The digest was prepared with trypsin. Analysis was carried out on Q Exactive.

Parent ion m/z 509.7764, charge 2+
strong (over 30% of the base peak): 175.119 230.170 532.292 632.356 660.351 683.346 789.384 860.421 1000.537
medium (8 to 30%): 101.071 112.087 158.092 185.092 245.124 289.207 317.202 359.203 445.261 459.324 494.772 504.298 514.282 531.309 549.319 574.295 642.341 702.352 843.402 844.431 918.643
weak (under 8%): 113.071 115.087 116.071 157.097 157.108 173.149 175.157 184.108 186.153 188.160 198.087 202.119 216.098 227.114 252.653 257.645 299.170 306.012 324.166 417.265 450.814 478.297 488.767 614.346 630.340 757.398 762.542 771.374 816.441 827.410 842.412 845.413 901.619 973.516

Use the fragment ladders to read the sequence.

For the precursor at m/z 509.7764 in charge state 2+, the neutral mass is 1017.538 Da.

In the y series, reading runs from the C-terminus and begins at water plus a proton (19.018):
y1 175.119: +156.101 = R
y3 359.203: +184.084 = a gap (could be P + S, in either order)
y5 574.295: +215.092 = a gap (could be N + T, or Q + S, in either order)
y6 702.352: +128.057 = Q
Delta mass, final y ion to intact peptide (MH+): 316.19 = S with the terminal +229.16

Stepping through the b ions from the N-terminus, beginning from a proton (1.007):
b1 317.202: +316.195 = S with the terminal +229.16
b2 445.261: +128.059 = Q
b3 532.292: +87.031 = S
b4 660.351: +128.059 = Q
b5 757.398: +97.047 = P
b6 844.431: +87.033 = S
Remaining mass between the last b ion and MH+ - H2O: 156.10 = R

The peptide assignment is (+229.16)-SQSQPSR, for which the calculated mass is 1017.541 Da.

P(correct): 99%
Explained peaks: [(101.07, "immonium Q"), (112.09, "immonium R-NH3"), (157.10, "PS-CO internal"), (157.11, "y1-H2O"), (158.09, "y1-NH3"), (175.12, "y1"), (185.09, "PS internal"), (198.09, "QS-H2O internal"), (216.10, "QS internal"), (230.17, "tag ion"), (245.12, "y2-NH3"), (289.21, "a1"), (317.20, "b1"), (359.20, "y3"), (417.27, "a2"), (445.26, "b2"), (504.30, "a3"), (514.28, "b3-H2O"), (532.29, "b3"), (574.30, "y5"), (632.36, "a4"), (642.34, "b4-H2O"), (660.35, "b4"), (702.35, "y6"), (757.40, "b5"), (816.44, "a6"), (827.41, "b6-NH3"), (844.43, "b6")]